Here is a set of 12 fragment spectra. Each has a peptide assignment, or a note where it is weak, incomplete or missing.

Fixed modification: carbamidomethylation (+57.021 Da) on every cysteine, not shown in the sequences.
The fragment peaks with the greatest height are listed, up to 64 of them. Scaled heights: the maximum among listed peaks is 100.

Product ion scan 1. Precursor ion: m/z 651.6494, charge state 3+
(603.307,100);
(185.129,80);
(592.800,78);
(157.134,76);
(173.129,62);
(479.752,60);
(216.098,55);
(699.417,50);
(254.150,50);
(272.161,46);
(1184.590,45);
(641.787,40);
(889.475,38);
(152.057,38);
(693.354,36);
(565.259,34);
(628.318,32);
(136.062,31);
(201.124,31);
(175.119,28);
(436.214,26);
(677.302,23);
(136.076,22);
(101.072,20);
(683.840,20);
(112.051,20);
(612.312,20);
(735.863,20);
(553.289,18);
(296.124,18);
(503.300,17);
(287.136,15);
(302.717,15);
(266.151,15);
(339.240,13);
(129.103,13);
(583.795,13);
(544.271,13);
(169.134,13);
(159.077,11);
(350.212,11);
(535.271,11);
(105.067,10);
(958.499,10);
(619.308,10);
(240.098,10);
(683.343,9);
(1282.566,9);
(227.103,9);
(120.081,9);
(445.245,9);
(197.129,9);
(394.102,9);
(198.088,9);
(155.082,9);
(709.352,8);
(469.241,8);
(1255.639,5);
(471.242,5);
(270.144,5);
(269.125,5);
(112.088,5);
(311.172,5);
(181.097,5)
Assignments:
101.072 → Q immonium
112.088 → R-17 immonium
157.134 → a2
159.077 → internal AS
169.134 → internal PV-28
173.129 → internal SL-28
175.119 → y1
185.129 → b2
197.129 → internal PV
198.088 → internal SQ-18
201.124 → internal SL
216.098 → internal SQ
227.103 → internal PE
254.150 → b3-18
269.125 → internal SQA-18
272.161 → b3
287.136 → internal SQA
394.102 → internal PES[+79.9663]
436.214 → y4
445.245 → y8^2+
479.752 → y9-98^2+
544.271 → y10-98^2+
565.259 → y5
592.800 → y11-98^2+
628.318 → y12-98^2+
641.787 → y11^2+
677.302 → y12^2+
693.354 → y6
735.863 → y14-98^2+
889.475 → y8
958.499 → y9-98
1184.590 → y11-98
1255.639 → y12-98
1282.566 → y11
ID: LASLSQAPES[+79.9663]PVKESSSR (prob. 99%)

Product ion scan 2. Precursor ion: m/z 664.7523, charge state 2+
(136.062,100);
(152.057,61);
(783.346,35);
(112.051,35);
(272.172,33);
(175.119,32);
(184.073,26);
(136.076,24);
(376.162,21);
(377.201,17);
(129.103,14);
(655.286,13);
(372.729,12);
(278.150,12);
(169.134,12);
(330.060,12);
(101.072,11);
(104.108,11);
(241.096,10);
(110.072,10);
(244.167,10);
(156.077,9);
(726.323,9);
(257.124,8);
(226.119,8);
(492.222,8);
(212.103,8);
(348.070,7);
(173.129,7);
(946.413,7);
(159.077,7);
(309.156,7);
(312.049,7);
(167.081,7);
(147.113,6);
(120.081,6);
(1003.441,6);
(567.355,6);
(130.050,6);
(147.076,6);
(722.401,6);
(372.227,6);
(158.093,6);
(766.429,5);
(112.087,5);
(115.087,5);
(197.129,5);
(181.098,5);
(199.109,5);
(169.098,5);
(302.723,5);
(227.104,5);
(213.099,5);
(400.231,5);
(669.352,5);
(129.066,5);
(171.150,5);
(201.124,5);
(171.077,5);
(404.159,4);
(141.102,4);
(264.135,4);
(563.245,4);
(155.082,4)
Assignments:
112.087 → R-17 immonium
136.076 → Y immonium
158.093 → y1-17
171.077 → b2-98
175.119 → y1
377.201 → y3
492.222 → y4
655.286 → y5
726.323 → y6
783.346 → y7
946.413 → y8
1003.441 → y9
ID: TS[+79.9663]GGYGAYDAMR (prob. 65%) / T[+79.9663]SGGYGAYDAMR (prob. 30%)

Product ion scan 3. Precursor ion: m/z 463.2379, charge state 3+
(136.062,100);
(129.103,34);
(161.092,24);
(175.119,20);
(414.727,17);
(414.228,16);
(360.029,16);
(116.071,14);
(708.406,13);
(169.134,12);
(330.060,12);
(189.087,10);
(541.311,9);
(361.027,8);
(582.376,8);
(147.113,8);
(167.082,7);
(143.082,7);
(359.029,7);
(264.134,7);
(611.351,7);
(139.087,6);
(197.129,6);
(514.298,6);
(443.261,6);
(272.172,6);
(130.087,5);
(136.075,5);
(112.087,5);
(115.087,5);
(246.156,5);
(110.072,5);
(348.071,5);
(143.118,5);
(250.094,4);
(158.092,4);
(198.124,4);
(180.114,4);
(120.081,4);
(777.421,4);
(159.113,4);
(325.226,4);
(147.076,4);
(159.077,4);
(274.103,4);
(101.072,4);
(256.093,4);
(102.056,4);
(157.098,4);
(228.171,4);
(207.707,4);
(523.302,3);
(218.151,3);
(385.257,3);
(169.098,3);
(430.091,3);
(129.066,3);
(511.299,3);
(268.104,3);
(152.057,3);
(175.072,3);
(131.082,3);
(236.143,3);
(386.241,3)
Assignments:
129.103 → y1-18
130.087 → y1-17
147.113 → y1
161.092 → a2
189.087 → b2
218.151 → y2
386.241 → y4
443.261 → y5
514.298 → y6
611.351 → y7
708.406 → y8
777.421 → y9-98
ID: TSPVKS[+79.9663]PPAGPAAK (prob. 95%)

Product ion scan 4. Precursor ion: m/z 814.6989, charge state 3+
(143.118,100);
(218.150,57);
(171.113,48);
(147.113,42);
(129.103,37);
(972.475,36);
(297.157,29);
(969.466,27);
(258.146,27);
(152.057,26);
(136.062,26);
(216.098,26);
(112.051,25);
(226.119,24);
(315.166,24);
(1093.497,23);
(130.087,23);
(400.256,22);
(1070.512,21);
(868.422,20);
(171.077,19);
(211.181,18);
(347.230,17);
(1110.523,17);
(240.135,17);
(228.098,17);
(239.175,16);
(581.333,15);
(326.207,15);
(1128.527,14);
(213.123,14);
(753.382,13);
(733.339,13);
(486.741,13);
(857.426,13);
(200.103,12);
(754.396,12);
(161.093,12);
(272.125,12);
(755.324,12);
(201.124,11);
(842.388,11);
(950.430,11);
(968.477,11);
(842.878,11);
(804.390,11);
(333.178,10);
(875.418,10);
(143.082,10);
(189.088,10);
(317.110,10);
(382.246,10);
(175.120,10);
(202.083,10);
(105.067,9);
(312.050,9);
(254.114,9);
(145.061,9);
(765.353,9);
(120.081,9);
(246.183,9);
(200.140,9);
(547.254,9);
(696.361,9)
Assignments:
129.103 → y1-18
130.087 → y1-17
143.082 → internal AA
143.118 → a2
145.061 → internal SG
147.113 → y1
171.113 → b2
200.140 → y2-18
201.124 → y2-17
202.083 → internal SN
216.098 → internal SQ
218.150 → y2
240.135 → b3-18
254.114 → internal AAE-18
258.146 → b3
272.125 → internal AAE
297.157 → b4-18
315.166 → b4
317.110 → internal SND
333.178 → y3
486.741 → y9^2+
804.390 → y7
875.418 → y8
972.475 → y9
1128.527 → y11-98
ID: GLSGLSQSNDASVSS[+79.9663]PAAERDDAK (prob. 70%) / GLSGLSQSNDASVS[+79.9663]SPAAERDDAK (prob. 15%) / something else (prob. 15%)

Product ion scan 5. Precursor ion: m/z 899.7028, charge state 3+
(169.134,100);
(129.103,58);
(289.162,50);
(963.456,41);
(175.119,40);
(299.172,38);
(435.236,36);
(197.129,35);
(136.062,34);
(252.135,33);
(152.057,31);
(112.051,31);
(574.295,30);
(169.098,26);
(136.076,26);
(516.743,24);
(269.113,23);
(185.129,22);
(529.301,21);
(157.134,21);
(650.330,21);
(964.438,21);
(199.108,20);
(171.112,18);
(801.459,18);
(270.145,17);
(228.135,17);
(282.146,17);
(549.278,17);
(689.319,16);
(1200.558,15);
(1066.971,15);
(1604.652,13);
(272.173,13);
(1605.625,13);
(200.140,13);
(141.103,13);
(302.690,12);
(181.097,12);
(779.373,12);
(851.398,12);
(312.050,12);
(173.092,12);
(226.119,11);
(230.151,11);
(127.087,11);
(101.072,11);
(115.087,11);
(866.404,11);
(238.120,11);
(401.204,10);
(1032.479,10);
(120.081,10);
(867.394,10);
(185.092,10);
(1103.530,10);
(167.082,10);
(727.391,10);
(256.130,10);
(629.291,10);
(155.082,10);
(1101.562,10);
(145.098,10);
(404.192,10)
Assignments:
136.076 → Y immonium
145.098 → a2
155.082 → b2-18
173.092 → b2
175.119 → y1
252.135 → b3-18
270.145 → b3
289.162 → y2
404.192 → y3
574.295 → y5
689.319 → y6
ID: ATPVPTTTKPASYS[+79.9663]S[+79.9663]DEDDGIDNR (prob. 20%) / ATPVPTTTKPAS[+79.9663]YSS[+79.9663]DEDDGIDNR (prob. 15%) / ATPVPTTTKPAS[+79.9663]YS[+79.9663]SDEDDGIDNR (prob. 10%) / ATPVPT[+79.9663]TTKPASYS[+79.9663]SDEDDGIDNR (prob. 5%) / something else (prob. 50%)

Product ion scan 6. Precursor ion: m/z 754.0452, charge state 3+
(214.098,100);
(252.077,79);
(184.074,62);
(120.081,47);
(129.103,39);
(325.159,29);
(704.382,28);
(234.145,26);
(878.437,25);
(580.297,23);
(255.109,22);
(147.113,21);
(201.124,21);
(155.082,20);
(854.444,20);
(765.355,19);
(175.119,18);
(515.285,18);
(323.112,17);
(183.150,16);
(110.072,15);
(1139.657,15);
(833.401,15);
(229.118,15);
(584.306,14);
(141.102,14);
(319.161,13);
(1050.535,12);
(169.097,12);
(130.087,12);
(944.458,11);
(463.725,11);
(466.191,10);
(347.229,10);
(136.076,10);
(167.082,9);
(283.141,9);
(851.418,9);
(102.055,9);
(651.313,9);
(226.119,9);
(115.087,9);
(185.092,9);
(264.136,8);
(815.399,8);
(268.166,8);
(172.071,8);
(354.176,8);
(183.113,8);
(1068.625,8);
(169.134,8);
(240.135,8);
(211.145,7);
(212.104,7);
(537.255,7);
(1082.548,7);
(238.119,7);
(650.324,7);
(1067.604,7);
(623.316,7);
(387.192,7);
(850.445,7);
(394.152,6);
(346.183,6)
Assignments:
129.103 → y1-18
130.087 → y1-17
147.113 → y1
172.071 → b2
255.109 → b3-18
319.161 → y3
354.176 → b4-18
515.285 → y5
584.306 → y6-98
854.444 → b10
1082.548 → y11-98
ID: NGTVGTLGGPLLDLGNVS[+79.9663]PVGDK (prob. 90%)

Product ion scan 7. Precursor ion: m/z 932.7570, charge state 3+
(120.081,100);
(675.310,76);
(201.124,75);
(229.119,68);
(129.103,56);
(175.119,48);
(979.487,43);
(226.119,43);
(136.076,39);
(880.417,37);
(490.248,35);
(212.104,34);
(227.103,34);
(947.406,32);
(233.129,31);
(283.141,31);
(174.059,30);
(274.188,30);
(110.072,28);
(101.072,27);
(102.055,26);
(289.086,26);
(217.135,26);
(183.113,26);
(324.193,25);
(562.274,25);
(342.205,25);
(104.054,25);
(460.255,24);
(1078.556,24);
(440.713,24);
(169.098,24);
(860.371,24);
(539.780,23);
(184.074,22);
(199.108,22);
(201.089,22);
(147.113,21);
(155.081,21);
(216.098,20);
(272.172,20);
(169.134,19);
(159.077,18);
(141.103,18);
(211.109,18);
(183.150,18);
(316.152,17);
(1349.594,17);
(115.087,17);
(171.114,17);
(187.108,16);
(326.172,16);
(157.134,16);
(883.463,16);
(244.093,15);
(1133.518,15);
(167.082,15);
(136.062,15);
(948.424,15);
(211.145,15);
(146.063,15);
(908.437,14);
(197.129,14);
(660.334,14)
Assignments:
102.055 → E immonium
110.072 → H immonium
129.103 → y1-18
147.113 → y1
440.713 → b8^2+
490.248 → b9^2+
539.780 → b10^2+
660.334 → b13-18^2+
860.371 → y9-98
880.417 → b8
947.406 → y10-98
979.487 → b9
1078.556 → b10
1133.518 → y12-98
ID: HISDIANEVVTSAEVSVSGGS[+79.9663]DNEATK (prob. 45%) / HISDIANEVVTSAEVSVS[+79.9663]GGSDNEATK (prob. 35%) / something else (prob. 20%)

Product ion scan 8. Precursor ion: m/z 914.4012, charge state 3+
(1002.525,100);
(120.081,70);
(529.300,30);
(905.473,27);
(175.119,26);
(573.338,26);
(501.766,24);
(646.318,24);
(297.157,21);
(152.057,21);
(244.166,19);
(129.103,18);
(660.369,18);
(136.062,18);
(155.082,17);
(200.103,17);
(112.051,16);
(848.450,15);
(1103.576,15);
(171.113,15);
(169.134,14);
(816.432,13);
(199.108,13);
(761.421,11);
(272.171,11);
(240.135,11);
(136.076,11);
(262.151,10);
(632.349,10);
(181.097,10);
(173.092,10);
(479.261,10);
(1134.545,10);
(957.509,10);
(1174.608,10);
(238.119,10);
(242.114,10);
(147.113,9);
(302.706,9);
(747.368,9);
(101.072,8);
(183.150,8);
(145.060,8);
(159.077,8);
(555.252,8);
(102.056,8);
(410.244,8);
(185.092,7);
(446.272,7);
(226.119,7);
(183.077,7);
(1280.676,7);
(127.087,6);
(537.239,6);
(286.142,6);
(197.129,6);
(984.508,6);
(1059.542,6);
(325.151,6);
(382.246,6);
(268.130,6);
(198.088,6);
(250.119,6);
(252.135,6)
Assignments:
101.072 → Q immonium
120.081 → F immonium
127.087 → internal PG-28
145.060 → internal GS
155.082 → internal PG
159.077 → internal TG
171.113 → internal TP-28
173.092 → internal AT
175.119 → y1
181.097 → internal TP-18
183.077 → b2-17
185.092 → internal SP
199.108 → internal TP
200.103 → b2
242.114 → internal PGS
262.151 → y2
268.130 → internal TSP-18
286.142 → internal TSP
501.766 → y10^2+
555.252 → b6-18
573.338 → y5
660.369 → y6
761.421 → y7
848.450 → y8
905.473 → y9
984.508 → y10-18
1002.525 → y10
1103.576 → y11
1174.608 → y12
ID: AQNTGTSTGS[+79.9663]FGSGSFATPGSTSPTLSR (prob. 20%) / AQNT[+79.9663]GTSTGSFGSGSFATPGSTSPTLSR (prob. 20%) / AQNTGTS[+79.9663]TGSFGSGSFATPGSTSPTLSR (prob. 20%) / AQNTGT[+79.9663]STGSFGSGSFATPGSTSPTLSR (prob. 15%) / something else (prob. 25%)

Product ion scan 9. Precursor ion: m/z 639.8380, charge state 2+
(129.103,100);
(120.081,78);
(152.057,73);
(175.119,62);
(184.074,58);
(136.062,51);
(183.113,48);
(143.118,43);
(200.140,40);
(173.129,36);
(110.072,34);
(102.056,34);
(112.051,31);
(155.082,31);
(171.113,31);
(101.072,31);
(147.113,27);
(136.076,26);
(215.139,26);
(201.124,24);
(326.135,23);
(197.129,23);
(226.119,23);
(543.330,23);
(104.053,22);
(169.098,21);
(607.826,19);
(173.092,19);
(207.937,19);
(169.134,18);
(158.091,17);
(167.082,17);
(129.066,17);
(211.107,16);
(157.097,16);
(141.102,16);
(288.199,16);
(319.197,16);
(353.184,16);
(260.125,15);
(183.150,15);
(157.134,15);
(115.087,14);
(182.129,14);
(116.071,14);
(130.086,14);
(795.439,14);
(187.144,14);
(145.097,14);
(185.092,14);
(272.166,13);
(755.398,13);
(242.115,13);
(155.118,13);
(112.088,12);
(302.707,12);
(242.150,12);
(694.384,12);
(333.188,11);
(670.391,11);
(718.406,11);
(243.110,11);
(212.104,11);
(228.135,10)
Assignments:
101.072 → a1
120.081 → F immonium
129.103 → y1-18
130.086 → y1-17
147.113 → y1
200.140 → a2
201.124 → y2-17
211.107 → b2-17
228.135 → b2
319.197 → y3
326.135 → b3-17
718.406 → y7
ID: QVDAFTANITAK (prob. 90%)

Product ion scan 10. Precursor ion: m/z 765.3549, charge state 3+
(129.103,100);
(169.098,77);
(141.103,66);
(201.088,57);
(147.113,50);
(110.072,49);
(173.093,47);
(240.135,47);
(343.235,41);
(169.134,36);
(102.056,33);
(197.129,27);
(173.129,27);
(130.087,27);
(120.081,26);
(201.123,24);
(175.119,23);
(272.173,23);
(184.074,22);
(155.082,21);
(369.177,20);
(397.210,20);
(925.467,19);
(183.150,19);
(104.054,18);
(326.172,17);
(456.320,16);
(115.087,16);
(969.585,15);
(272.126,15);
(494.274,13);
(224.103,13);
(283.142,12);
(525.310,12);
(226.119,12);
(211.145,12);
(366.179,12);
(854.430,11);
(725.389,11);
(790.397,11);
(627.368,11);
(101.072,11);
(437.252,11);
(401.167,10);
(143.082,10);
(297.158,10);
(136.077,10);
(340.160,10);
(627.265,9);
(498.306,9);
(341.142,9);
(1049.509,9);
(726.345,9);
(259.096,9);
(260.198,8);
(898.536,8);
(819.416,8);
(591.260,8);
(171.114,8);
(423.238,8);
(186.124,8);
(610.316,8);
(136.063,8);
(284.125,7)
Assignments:
102.056 → E immonium
104.054 → M immonium
110.072 → H immonium
129.103 → y1-18
130.087 → y1-17
147.113 → y1
260.198 → y2
343.235 → y3-18
498.306 → y4
ID: MTSHESIMSLS[+79.9663]NGLDIHTLK (prob. 20%) / MTSHESIMS[+79.9663]LSNGLDIHTLK (prob. 15%) / MTSHESIMSLSNGLDIHT[+79.9663]LK (prob. 15%) / something else (prob. 50%)

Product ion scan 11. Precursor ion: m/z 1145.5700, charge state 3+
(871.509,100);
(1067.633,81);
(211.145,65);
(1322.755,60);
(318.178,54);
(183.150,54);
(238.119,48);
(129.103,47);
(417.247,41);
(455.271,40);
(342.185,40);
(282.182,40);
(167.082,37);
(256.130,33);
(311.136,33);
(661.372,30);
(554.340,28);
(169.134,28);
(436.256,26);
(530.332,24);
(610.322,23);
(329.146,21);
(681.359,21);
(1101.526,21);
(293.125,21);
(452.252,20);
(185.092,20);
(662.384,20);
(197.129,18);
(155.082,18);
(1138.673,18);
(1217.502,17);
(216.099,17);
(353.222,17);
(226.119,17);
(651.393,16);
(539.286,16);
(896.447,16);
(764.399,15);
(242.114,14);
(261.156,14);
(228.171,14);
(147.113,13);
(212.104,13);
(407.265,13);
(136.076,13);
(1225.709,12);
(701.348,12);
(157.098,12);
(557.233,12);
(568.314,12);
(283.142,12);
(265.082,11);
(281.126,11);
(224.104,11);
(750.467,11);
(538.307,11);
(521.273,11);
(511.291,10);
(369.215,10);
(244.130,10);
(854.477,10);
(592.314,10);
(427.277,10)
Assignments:
129.103 → y1-18
136.076 → Y immonium
147.113 → y1
211.145 → b2-17
224.104 → internal PGS-18
228.171 → b2
238.119 → internal PSA-18
242.114 → internal PGS
244.130 → y2-17
256.130 → internal PSA
261.156 → y2
282.182 → internal PLA
318.178 → y3
329.146 → internal PGSS
342.185 → internal PIM
353.222 → internal PLAA
369.215 → internal SPLA
407.265 → internal PVPI
417.247 → y4
436.256 → y8^2+
452.252 → internal PSAPV
455.271 → internal PIML
530.332 → y5
538.307 → internal PVPIM
539.286 → internal PGSSPL
554.340 → internal PIMLV
568.314 → internal PLAATN
651.393 → internal PVPIML
661.372 → y6
701.348 → b7-98
854.477 → y8-17
871.509 → y8
1067.633 → y10
1138.673 → y11
1217.502 → b11
1225.709 → y12
1322.755 → y13
ID: VKESTSS[+79.9663]PSAYPGSSPLAATNPSAPVPIMLVGNK (prob. 45%) / VKES[+79.9663]TSSPSAYPGSSPLAATNPSAPVPIMLVGNK (prob. 10%) / VKESTS[+79.9663]SPSAYPGSSPLAATNPSAPVPIMLVGNK (prob. 10%) / VKESTSSPS[+79.9663]AYPGSSPLAATNPSAPVPIMLVGNK (prob. 5%) / something else (prob. 30%)

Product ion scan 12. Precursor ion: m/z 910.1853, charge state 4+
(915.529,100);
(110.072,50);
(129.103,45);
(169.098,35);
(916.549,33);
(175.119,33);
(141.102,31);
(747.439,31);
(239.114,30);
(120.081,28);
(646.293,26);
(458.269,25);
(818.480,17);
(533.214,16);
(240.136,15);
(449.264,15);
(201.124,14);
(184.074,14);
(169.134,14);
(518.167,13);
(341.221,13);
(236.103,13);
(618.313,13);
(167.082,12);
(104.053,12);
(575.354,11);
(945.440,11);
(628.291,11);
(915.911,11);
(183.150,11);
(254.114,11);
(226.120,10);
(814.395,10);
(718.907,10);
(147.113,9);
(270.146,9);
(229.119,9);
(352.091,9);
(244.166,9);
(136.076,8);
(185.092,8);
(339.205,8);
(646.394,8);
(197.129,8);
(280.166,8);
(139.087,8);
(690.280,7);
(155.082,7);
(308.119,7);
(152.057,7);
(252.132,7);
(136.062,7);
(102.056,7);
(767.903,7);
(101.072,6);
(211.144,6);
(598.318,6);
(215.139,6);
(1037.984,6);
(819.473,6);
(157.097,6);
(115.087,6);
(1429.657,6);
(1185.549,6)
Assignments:
102.056 → E immonium
104.053 → M immonium
110.072 → H immonium
120.081 → F immonium
136.076 → Y immonium
141.102 → internal PA-28
157.097 → internal PS-28
167.082 → internal PS-18
169.098 → internal PA
169.134 → internal PV-28
175.119 → y1
183.150 → internal IP-28
185.092 → internal PS
197.129 → internal PV
201.124 → internal SL
211.144 → internal IP
239.114 → b2
270.146 → internal PAT
352.091 → internal PSS[+79.9663]
449.264 → y9-18^2+
458.269 → y9^2+
533.214 → b4
575.354 → y5
618.313 → a5
628.291 → b5-18
646.293 → b5
646.394 → y6
747.439 → y7
814.395 → b7
818.480 → y8
915.529 → y9
915.911 → b16^2+
945.440 → b8
1037.984 → b18^2+
ID: HTMYIPAMPVPDHPENPFPSS[+79.9663]PSLPATASSIIR (prob. 55%) / HTMYIPAMPVPDHPENPFPS[+79.9663]SPSLPATASSIIR (prob. 20%) / HTMYIPAMPVPDHPENPFPSSPS[+79.9663]LPATASSIIR (prob. 15%)

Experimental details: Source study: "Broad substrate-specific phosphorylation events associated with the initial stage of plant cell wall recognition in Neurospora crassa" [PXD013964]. The sample comes from Neurospora crassa. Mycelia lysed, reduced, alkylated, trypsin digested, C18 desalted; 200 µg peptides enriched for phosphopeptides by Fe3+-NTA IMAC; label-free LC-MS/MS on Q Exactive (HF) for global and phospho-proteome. Proteolytic enzyme: trypsin.